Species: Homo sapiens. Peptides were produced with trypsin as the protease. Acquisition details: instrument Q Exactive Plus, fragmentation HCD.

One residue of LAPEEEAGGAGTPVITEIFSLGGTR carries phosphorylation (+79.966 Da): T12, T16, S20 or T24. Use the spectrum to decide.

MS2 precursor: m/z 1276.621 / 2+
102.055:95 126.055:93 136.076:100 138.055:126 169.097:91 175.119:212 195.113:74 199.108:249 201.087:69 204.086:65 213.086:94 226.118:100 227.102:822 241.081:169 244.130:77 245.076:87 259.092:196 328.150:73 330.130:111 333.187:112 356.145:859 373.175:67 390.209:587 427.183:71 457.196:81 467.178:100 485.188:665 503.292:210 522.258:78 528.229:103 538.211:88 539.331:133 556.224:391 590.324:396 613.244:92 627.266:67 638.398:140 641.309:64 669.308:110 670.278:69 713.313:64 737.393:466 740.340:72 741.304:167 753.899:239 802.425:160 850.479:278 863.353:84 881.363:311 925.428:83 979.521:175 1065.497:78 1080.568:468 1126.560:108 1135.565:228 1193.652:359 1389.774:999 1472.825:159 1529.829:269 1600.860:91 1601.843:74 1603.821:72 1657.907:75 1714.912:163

T12 carries the modification: LAPEEEAGGAGT[Phospho]PVITEIFSLGGTR. Ion(s) y10 at 1080.568, y11 at 1193.652 and y13 at 1389.774: match for T12, no match for T16. The ion evidence from y7 at 737.393, y10 at 1080.568 and y13 at 1389.774 matches a modified T12 and not a modification on S20. It is T12, and not T24, that fits y4 at 390.209, y10 at 1080.568 and y13 at 1389.774.

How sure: near certain, 99%
Peaks accounted for:
y1: 175.12
y3: 333.19
y4: 390.21
y5: 503.29
y6: 590.32
y7: 737.39
y8: 850.48
y9: 979.52
y10: 1080.57
y11: 1193.65
y13: 1389.77
b6: 669.31
b7: 740.34
b10: 925.43
y15-H3PO4: 1529.83
y16-H3PO4: 1600.86
y18-H3PO4: 1714.91
y23-H3PO4(2+): 1135.57
b5-H2O: 522.26
a6: 641.31
int. AP: 169.10
int. PE-CO: 199.11
int. EA: 201.09
int. PE: 227.10
int. EE-H2O: 241.08
int. EE: 259.09
int. EEA: 330.13
int. PEE: 356.15
int. APEE: 427.18
int. PEEE: 485.19
int. PEEEA: 556.22
int. PEEEAG: 613.24
imm. E: 102.06